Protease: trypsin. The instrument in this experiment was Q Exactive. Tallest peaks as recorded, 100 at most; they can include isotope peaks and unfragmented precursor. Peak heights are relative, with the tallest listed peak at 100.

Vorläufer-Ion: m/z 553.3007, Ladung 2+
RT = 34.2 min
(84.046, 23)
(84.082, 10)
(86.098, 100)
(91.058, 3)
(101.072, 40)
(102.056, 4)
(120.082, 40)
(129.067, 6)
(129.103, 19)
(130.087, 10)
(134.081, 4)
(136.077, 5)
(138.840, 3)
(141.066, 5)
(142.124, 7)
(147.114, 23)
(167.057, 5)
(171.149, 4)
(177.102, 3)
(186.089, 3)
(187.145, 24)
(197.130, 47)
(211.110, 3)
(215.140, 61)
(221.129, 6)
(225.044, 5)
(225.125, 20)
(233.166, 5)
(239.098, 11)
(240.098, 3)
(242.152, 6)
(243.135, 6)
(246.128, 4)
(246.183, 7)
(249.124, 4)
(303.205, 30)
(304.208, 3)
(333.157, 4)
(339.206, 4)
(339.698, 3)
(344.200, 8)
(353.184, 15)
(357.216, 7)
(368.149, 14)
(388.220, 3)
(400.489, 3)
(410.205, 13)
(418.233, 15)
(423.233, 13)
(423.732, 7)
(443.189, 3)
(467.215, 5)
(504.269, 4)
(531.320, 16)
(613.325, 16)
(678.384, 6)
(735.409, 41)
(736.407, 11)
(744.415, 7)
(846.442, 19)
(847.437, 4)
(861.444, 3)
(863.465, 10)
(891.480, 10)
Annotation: 86.098 [immonium L/I] | 215.140 [a2] | 735.409 [y7] | 120.082 [immonium F] | 101.072 [immonium Q] | 303.205 [y3] | 84.046 [immonium E-H2O] | 147.114 [y1] | 225.125 [b2-H2O] | 846.442 [y8-NH3] | 129.103 [y1-H2O] | 531.320 [y5] | 418.233 [y4] | 353.184 [b3-H2O] | 423.233 [y8-H2O++] | 410.205 [b4-H2O] | 736.407 [y7 isotope] | 863.465 [y8] | 84.082 [immonium K-NH3] | 130.087 [y1-NH3] | 246.183 [y2] | 423.732 [y8-H2O++ isotope] | 242.152 [internal LQ] | 678.384 [y6] | 243.135 [b2] | 102.056 [a1] | 847.437 [y8-NH3 isotope] | 333.157 [internal QGF] | 304.208 [y3 isotope] | 339.698 [y6++] | 186.089 [internal QG]
Candidate peptides:
  ELQGFLDGVK (secure)
Mods: none; Calculated mass: 1104.5815 Da; Precursor error: +4.8 ppm; Matched intensity: 70%; Cleavages seen: 8 of 9; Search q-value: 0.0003